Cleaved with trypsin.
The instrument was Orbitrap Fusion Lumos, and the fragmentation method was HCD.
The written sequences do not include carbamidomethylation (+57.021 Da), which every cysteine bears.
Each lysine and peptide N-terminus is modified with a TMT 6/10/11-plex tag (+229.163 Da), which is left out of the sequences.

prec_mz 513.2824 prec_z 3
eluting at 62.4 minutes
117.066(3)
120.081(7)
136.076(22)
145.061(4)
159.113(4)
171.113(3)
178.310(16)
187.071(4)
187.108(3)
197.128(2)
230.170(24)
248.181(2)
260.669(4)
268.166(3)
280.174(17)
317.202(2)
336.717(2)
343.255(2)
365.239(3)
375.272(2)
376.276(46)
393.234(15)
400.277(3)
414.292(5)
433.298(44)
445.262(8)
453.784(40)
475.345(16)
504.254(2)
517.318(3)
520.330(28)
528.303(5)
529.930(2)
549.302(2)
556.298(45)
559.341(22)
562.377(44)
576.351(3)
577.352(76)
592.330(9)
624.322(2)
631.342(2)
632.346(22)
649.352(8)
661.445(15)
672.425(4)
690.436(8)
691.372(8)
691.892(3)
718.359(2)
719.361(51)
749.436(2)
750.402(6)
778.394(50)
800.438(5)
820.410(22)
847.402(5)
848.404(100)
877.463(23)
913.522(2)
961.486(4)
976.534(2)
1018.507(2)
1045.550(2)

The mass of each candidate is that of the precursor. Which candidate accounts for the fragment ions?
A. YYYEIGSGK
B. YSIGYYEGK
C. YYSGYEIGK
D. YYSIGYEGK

The answer is A. Looking at matched b and y ions, we get 12 for A, 3 for B, 4 for C and 4 for D.

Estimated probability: 99%
Fragment annotation: 117.066 [internal-GS-CO]; 136.076 [Imm-Y]; 145.061 [internal-GS]; 171.113 [internal-IG]; 230.170 [intact tag]; 260.669 [y3++]; 280.174 [y4-H2O++]; 336.717 [y5-H2O++]; 365.239 [a1]; 376.276 [y1]; 393.234 [b1]; 433.298 [y2]; 520.330 [y3]; 528.303 [a2]; 556.298 [b2]; 559.341 [y4-H2O]; 577.352 [y4]; 672.425 [y5-H2O]; 690.436 [y5]; 691.372 [a3]; 719.361 [b3]; 820.410 [a4]; 848.404 [b4]; 961.486 [b5]; 1018.507 [b6]